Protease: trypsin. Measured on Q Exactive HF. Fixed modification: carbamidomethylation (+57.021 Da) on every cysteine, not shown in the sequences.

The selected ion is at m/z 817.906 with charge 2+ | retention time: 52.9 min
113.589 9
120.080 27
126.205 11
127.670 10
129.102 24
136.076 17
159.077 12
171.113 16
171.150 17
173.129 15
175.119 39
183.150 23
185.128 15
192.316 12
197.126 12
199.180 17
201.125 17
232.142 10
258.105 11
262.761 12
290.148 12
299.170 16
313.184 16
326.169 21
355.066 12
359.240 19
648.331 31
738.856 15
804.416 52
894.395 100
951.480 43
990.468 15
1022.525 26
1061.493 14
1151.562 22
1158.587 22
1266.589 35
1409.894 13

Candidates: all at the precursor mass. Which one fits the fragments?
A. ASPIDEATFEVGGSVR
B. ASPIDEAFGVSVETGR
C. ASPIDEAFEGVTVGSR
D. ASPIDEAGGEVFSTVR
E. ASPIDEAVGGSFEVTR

The peptide is ASPIDEAFGVSVETGR (B). b and y ions matched to peaks: 8 for A, 10 for B, 8 for C, 7 for D and 7 for E.

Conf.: 0.99
Fragment annotation: 175.119 [y1], 232.142 [y2], 648.331 [y6], 804.416 [y8], 951.480 [y9], 1022.525 [y10], 1151.562 [y11], 1266.589 [y12], 738.856 [y14++], 159.077 [b2], 326.169 [internal PID], 120.080 [immonium F]